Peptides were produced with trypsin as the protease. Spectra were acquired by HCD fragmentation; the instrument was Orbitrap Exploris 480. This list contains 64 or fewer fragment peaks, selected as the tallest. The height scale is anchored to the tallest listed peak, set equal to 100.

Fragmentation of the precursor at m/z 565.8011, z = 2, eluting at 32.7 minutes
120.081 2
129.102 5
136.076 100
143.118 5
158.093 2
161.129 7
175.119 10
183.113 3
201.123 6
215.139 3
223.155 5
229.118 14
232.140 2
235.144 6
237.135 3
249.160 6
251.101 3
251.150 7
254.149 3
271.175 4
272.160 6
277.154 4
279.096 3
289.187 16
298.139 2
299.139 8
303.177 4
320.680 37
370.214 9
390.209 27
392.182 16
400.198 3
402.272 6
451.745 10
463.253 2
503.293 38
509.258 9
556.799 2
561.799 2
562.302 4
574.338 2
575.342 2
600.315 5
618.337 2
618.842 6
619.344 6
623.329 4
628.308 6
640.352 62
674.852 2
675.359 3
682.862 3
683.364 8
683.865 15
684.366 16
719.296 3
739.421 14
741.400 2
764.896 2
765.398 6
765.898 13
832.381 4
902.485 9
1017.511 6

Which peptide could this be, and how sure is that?
LDYVHLSAGR (near certain, 99%)

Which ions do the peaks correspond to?
175.119 (y1) | 232.140 (y2) | 303.177 (y3) | 390.209 (y4) | 503.293 (y5) | 640.352 (y6) | 320.680 (y6^2+) | 739.421 (y7) | 370.214 (y7^2+) | 902.485 (y8) | 451.745 (y8^2+) | 1017.511 (y9) | 509.258 (y9^2+) | 229.118 (b2) | 392.182 (b3) | 628.308 (b5) | 158.093 (y1-NH3) | 623.329 (y6-NH3) | 201.123 (a2) | 600.315 (a5) | 556.799 (parent-H2O^2+) | 223.155 (internal HL-CO) | 237.135 (internal VH) | 251.101 (internal DY-CO) | 251.150 (internal HL) | 254.149 (internal LSA-H2O) | 272.160 (internal LSA) | 279.096 (internal DY) | 400.198 (internal YVH) | 136.076 (immonium Y)

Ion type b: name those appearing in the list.
b2, b3 and b5.

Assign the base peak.
The identity of the m/z 136.076 peak is immonium Y: the immonium ion of tyrosine.